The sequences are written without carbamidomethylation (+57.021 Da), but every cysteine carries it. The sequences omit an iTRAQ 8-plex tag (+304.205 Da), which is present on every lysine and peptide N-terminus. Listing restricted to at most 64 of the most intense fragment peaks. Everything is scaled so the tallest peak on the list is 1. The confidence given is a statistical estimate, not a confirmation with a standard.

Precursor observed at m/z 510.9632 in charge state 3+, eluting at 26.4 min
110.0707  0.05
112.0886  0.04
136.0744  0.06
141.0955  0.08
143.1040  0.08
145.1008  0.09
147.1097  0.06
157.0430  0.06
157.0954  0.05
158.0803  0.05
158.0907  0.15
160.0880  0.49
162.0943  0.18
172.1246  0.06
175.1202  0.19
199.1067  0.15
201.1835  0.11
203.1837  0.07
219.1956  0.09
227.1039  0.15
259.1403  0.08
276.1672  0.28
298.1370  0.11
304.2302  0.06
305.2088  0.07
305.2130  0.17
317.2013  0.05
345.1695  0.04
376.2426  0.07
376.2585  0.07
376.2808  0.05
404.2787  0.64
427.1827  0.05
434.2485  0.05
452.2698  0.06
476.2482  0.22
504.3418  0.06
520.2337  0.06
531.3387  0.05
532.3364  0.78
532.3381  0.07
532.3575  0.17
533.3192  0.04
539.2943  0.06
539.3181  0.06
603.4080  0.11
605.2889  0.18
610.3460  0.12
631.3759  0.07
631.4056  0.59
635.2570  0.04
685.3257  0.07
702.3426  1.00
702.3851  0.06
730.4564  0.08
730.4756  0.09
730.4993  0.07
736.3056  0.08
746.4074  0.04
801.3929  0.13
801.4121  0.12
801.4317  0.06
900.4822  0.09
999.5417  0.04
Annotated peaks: y1 = 175.1202, y2 = 276.1672, y4 = 476.2482, y5 = 605.2889, y6 = 702.3426, y7 = 801.4121, y8 = 900.4822, y9 = 999.5417, b1 = 404.2787, b2 = 532.3381, b3 = 631.4056, b4 = 730.4756, y1-NH3 = 158.0907, y2-NH3 = 259.1403, y6-NH3 = 685.3257, a1 = 376.2808, a2 = 504.3418, a3 = 603.4080, int(PE-CO) = 199.1067, int(PE) = 227.1039, int(PEAE) = 427.1827, imm R-NH3 = 112.0886, tag ion = 305.2130
Likeliest peptide: VQVVVPEAETR
Conf.: firm
Alternative assignments: nothing close
Formula: C60[13C]7H115N18[15N]O21 | Theoretical neutral mass: 1529.8720 Da | Precursor mass error: -2.8 ppm | Explained intensity: 53% | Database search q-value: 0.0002 | Taxon: Mus musculus | Precursor neutral mass: 1529.868 Da | Residues the ladder does not order: A8-E9

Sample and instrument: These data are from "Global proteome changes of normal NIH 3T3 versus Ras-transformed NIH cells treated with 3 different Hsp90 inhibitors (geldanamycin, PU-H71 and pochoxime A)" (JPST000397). The sample was obtained from Mus musculus. Sample details: material: cultured fibroblast cells; time: 24 h treatment; medium: DMEM with 10% fetal bovine serum; mixed in run: normal NIH-3T3 and Ras-transformed NIH-3T3 cells treated with vehicle (DMSO), geldanamycin, PU-H71 or pochoxime A. Proteolytic enzyme: trypsin. The mass spectrometer used for acquisition was TripleTOF 5600.